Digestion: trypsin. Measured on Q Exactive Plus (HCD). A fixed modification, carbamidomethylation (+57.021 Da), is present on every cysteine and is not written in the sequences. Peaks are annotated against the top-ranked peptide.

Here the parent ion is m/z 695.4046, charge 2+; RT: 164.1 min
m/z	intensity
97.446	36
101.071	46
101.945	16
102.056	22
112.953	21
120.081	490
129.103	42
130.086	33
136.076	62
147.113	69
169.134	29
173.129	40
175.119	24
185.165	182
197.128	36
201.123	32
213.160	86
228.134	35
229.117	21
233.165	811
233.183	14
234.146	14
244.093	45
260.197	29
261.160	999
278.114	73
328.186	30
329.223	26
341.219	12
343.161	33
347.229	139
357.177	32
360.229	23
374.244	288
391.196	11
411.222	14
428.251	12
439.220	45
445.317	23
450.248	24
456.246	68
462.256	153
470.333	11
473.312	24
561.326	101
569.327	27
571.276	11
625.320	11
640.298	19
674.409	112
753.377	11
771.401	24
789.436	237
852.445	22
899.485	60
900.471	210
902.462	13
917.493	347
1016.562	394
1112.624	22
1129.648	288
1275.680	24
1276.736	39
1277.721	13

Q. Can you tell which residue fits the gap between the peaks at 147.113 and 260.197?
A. The distance between the peaks is 113.084, which fits the residue mass of leucine or isoleucine (L/I), 113.084.

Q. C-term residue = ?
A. K = lysine.

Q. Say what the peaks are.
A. 261.160 [b2] | 233.165 [a2] | 120.081 [Imm-F] | 1016.562 [y9] | 917.493 [y8] | 1129.648 [y10] | 374.244 [b3] | 789.436 [y7] | 900.471 [y8-NH3] | 185.165 [internal-LV-CO] | 462.256 [y4] | 347.229 [y3] | 674.409 [y6] | 561.326 [y5] | 213.160 [internal-LV] | 147.113 [y1] | 456.246 [internal-LVQD] | 899.485 [y8-H2O] | 101.071 [Imm-Q] | 244.093 [internal-QD] | 129.103 [y1-H2O] | 173.129 [internal-SL-CO] | 228.134 [internal-VQ] | 130.086 [y1-NH3] | 343.161 [internal-VQD] | 357.177 [internal-QDL] | 201.123 [internal-SL] | 328.186 [internal-DLV] | 260.197 [y2] | 473.312 [b4] | 450.248 [y8-H2O²⁺] | 445.317 [a4] | 360.229 [internal-FLV] | 1112.624 [y10-NH3] | 229.117 [internal-DL] | 341.219 [internal-LVQ]

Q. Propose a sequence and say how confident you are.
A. LFLVQDLVDSLK
Posterior probability: 99%

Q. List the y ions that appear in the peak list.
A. y1, y2, y3, y4, y5, y6, y7, y8, y9 and y10.

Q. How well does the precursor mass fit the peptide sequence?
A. Taking 695.4030 as the calculated m/z, the error equals +2.3 ppm.

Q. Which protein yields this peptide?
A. Reticulon-1 (Rtn1, Q8K0T0), residues 697 to 708.

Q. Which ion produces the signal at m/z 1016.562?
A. mz=1016.562; ion=y9; description=the last 9 residues (VQDLVDSLK), charge 1+